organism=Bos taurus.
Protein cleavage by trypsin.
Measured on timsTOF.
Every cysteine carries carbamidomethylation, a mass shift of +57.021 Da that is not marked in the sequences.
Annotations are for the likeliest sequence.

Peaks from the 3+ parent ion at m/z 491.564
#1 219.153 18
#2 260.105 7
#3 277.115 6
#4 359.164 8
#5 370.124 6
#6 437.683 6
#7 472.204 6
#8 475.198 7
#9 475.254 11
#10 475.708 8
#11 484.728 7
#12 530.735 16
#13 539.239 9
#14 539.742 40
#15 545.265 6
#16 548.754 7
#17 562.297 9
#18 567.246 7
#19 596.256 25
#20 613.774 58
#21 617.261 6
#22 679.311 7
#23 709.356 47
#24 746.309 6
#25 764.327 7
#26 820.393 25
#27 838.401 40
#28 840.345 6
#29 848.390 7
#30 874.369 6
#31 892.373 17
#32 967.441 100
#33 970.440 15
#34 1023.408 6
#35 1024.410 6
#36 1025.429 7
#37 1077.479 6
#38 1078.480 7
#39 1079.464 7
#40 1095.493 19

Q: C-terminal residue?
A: It is lysine (K).

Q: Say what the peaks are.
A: y8 (967.441) | y10++ (613.774) | y6 (709.356) | y9-NH3++ (539.742) | y7 (838.401) | y7-H2O (820.393) | y9 (1095.493) | a2 (219.153) | y4 (475.254) | y5 (562.297) | y9-H2O++ (539.239) | y8-NH3++ (475.708) | internal SRD (359.164) | y9-NH3 (1078.480) | internal MQ (260.105) | b6 (764.327) | y9-H2O (1077.479) | y5-NH3 (545.265) | b6-H2O (746.309) | internal EF (277.115) | b5-H2O (617.261)

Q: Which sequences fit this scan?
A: FVMQEEFSRDGK
Conf.: very high

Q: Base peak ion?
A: It is y8 at m/z 967.441: the last 8 residues (EEFSRDGK), charge 1+.

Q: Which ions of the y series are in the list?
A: y4, y5, y6, y7, y8, y9 and y10.

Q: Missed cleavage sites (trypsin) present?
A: The number of missed sites is 1: after R9.

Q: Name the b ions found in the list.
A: b6.